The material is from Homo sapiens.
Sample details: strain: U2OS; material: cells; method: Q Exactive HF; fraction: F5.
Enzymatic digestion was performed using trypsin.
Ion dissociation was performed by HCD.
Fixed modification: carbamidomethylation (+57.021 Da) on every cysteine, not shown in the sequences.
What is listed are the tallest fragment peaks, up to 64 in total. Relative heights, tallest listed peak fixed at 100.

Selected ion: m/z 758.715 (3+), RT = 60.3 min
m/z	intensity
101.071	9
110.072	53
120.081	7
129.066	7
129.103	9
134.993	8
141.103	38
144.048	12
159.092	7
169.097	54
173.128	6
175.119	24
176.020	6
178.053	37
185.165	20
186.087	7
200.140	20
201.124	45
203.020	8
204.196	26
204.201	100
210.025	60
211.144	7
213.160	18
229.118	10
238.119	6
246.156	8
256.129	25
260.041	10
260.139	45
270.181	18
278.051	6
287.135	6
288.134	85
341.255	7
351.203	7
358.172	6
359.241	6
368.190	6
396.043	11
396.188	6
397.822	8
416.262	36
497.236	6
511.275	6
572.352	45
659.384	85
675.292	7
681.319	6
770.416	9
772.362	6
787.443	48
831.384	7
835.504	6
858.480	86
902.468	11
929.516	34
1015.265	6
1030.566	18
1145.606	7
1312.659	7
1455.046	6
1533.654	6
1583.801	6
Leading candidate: TWMQGAGVLDANTAAQSGVGLAR - 99%
PTMs: none; Matched intensity: 53%; Measured neutral mass: 2273.123 Da
Peak annotations:
101.071	immonium Q
129.066	internal GA
159.092	immonium W
175.119	y1
185.165	internal VL-CO
186.087	internal QG
201.124	internal LD-CO
213.160	internal VL
229.118	internal LD
246.156	y2
260.139	a2
270.181	internal GVL
287.135	internal ANT
288.134	b2
358.172	internal ANTA
359.241	y3
416.262	y4
572.352	y6
659.384	y7
675.292	b6
770.416	y8-NH3
787.443	y8
831.384	b8
858.480	y9
929.516	y10
1030.566	y11
1312.659	y14-H2O